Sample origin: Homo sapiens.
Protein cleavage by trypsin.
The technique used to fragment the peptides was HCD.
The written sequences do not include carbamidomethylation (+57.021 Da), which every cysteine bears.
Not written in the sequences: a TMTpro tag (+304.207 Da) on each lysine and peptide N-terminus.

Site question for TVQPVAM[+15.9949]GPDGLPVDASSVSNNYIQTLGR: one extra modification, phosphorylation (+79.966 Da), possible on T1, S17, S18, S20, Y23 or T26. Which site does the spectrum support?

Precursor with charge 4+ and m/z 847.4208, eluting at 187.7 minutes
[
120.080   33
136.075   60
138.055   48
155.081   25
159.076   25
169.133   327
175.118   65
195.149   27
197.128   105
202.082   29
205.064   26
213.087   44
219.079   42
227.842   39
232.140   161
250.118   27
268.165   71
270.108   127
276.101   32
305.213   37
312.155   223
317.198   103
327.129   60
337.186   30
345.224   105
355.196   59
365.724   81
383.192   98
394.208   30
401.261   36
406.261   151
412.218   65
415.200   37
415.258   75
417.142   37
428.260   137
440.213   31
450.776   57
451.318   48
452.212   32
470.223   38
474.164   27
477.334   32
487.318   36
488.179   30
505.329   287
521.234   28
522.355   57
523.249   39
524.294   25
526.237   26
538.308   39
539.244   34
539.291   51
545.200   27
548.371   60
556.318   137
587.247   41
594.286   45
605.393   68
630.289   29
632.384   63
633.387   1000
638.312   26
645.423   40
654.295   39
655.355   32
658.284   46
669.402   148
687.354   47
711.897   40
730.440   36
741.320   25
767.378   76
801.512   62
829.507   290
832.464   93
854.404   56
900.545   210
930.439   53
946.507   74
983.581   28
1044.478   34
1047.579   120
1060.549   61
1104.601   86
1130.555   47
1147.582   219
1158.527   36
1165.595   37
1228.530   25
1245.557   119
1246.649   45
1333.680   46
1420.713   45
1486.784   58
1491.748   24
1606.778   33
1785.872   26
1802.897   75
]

Answer: T26 (TVQPVAM[+15.9949]GPDGLPVDASSVSNNYIQT[+79.9663]LGR). T26, not Y23, is consistent with y4 at 526.237, y5 at 654.295 and y6 at 767.378. ion(s): y5 at 654.295, y6 at 767.378 and y7 at 930.439 | fits: T26 | does not fit: S20. Modification at T26 explains y6 at 767.378, y7 at 930.439 and y10 at 1245.557; modification at S18 does not.

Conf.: 99%
What each peak is:
mz,ion
175.118,y1 +R
232.140,y2 +G
345.224,y3 +L
526.237,y4 +T[+79.9663]
654.295,y5 +Q
767.378,y6 +I
930.439,y7 +Y
1044.478,y8 +N
1158.527,y9 +N
1245.557,y10 +S
406.261,b1 +T
505.329,b2 +V
633.387,b3 +Q
730.440,b4 +P
829.507,b5 +V
900.545,b6 +A
1047.579,b7 +M[+15.9949]
1104.601,b8 +G
1486.784,b12
428.260,y4-H3PO4
556.318,y5-H3PO4
669.402,y6-H3PO4
832.464,y7-H3PO4
946.507,y8-H3PO4
1060.549,y9-H3PO4
1147.582,y10-H3PO4
1228.530,y10-NH3
1246.649,y11-H3PO4
1333.680,y12-H3PO4
1420.713,y13-H3PO4
1491.748,y14-H3PO4
1606.778,y15-H3PO4
1802.897,y17-H3PO4
487.318,b2-H2O
983.581,b7-CH4SO
477.334,a2
605.393,a3
801.512,a5
155.081,int. GP
159.076,int. AS
169.133,int. PV-CO
197.128,int. PV
202.082,int. SN
205.064,int. M[+15.9949]G
213.087,int. PD
219.079,int. AM[+15.9949]
268.165,int. PVA
270.108,int. GPD
276.101,int. AM[+15.9949]G
312.155,int. PVD
327.129,int. GPDG
383.192,int. PDGL
415.200,int. PVAM[+15.9949]
417.142,int. M[+15.9949]GPD
470.223,int. PVDAS
136.075,imm. Y
305.213,cleaved tag